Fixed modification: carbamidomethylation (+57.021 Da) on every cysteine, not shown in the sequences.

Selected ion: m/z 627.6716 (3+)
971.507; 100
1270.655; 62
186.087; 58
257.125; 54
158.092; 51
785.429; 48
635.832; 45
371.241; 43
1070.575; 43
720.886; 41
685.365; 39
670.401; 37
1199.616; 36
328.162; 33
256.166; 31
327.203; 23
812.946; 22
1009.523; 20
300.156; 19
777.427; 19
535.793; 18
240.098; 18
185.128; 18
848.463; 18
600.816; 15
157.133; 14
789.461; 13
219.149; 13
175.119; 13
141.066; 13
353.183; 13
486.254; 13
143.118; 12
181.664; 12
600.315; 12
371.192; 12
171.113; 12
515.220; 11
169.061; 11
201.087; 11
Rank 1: NAAALAVAEVWDNGKPVR - secure, 99%
Elemental formula: C83H133N25O25
Calculated mass: 1879.9904 Da
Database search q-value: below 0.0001
Source protein: Probable aldehyde dehydrogenase (Rv0458, P9WNY1)
Protein's organism: Mycobacterium tuberculosis
Order not fixed by the main ion series: N1-A2, N13-K15, P16-V17
Ion assignments:
971.51  y8
1270.66  y11
186.09  b2
257.13  b3
158.09  a2
785.43  y7
635.83  y11²⁺
371.24  y3
1070.58  y9
720.89  y13²⁺
685.37  y12²⁺
670.40  y6
1199.62  y10
328.16  b4
256.17  internal-AAL
327.20  internal-AAAL
812.95  y15²⁺
300.16  internal-VAE
777.43  y14²⁺
535.79  y9²⁺
240.10  b3-NH3
185.13  internal-AL
848.46  y16²⁺
600.82  y10²⁺ 13C
157.13  internal-AL-CO
175.12  y1
486.25  y8²⁺
143.12  internal-AV-CO
600.32  y10²⁺
371.19  internal-AVAE
171.11  internal-AV
169.06  b2-NH3
201.09  internal-AE

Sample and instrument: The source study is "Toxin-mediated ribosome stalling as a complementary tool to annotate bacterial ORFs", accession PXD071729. The sample was sourced from Mycobacterium tuberculosis H37Rv. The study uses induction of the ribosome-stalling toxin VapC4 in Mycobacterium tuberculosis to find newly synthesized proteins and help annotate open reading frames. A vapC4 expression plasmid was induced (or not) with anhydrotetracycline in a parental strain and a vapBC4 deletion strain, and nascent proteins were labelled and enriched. Proteolysis: trypsin. Analysis was carried out on Orbitrap Eclipse.